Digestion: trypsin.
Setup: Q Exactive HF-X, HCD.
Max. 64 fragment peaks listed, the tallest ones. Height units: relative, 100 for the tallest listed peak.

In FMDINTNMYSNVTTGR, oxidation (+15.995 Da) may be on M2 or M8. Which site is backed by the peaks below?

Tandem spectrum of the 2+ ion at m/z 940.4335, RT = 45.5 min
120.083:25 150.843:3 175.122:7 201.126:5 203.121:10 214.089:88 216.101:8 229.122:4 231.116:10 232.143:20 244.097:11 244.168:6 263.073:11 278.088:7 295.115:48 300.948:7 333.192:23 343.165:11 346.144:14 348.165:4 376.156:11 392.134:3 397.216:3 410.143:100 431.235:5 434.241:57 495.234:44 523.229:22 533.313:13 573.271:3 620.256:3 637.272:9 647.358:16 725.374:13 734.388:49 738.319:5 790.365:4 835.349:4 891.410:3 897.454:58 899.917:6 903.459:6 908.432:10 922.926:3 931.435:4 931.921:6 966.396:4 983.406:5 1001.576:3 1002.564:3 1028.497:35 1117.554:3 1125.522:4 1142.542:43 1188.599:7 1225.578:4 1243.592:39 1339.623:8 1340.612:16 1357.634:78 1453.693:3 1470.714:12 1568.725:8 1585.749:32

The location is M2: FM(ox)DINTNMYSNVTTGR. Checked against b2 at 295.115, b3 at 410.143 and y12 at 1357.634: M2 fits, no fit for M8.

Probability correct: 99%
Interpreted peaks: 175.122 (y1), 232.143 (y2), 333.192 (y3), 434.241 (y4), 533.313 (y5), 647.358 (y6), 734.388 (y7), 897.454 (y8), 1028.497 (y9), 1142.542 (y10), 1243.592 (y11), 1357.634 (y12), 1470.714 (y13), 1585.749 (y14), 295.115 (b2), 410.143 (b3), 523.229 (b4), 637.272 (b5), 738.319 (b6), 983.406 (b8), 1125.522 (y10-NH3), 1225.578 (y11-H2O), 1339.623 (y12-H2O), 1340.612 (y12-NH3), 1453.693 (y13-NH3), 1568.725 (y14-NH3), 231.116 (b2-CH4SO), 346.144 (b3-CH4SO), 392.134 (b3-H2O), 573.271 (b5-CH4SO), 495.234 (a4), 908.432 (prec-CH4SO^2), 931.435 (prec-H2O^2), 931.921 (prec-NH3^2), 201.126 (int. VT), 216.101 (int. NT), 229.122 (int. DI), 263.073 (int. M(ox)D), 343.165 (int. DIN), 376.156 (int. M(ox)DI), 120.083 (Imm-F)